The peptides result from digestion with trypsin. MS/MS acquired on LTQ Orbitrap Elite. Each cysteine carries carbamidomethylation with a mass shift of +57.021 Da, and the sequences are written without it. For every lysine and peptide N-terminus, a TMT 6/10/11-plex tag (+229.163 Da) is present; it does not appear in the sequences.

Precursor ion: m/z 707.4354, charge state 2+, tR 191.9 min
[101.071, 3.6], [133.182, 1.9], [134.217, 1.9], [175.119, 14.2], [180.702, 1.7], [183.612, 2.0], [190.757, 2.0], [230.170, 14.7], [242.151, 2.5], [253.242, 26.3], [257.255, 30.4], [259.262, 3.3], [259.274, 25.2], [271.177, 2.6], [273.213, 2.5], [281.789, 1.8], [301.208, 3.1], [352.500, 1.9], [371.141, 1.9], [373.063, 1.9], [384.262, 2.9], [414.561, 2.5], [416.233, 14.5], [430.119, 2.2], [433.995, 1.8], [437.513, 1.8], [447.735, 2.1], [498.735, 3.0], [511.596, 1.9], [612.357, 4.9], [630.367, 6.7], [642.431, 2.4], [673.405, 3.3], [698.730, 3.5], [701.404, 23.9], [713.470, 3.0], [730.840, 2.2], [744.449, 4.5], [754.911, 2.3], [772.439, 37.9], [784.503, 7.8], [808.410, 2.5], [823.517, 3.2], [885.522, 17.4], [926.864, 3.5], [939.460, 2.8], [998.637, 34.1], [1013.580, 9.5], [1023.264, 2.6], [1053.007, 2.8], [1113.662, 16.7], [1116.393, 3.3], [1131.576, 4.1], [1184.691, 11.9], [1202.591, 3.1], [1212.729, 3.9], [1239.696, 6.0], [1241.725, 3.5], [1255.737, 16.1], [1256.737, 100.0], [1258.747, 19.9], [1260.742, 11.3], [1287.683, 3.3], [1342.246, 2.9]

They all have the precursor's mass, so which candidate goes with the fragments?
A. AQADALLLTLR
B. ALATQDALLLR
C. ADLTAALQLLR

ADLTAALQLLR, candidate C. In terms of matched b and y ions, the counts are 3 for A, 4 for B and 13 for C.

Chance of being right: 0.99
Ion assignments:
immonium Q 101.071
y1 175.119
tag ion 230.170
y2-NH3 271.177
a1 273.213
b1 301.208
y3-NH3 384.262
b2 416.233
b4-H2O 612.357
b4 630.367
y5 642.431
a5 673.405
b5 701.404
y6 713.470
a6 744.449
b6 772.439
y7 784.503
b7 885.522
y9 998.637
b8 1013.580
y10 1113.662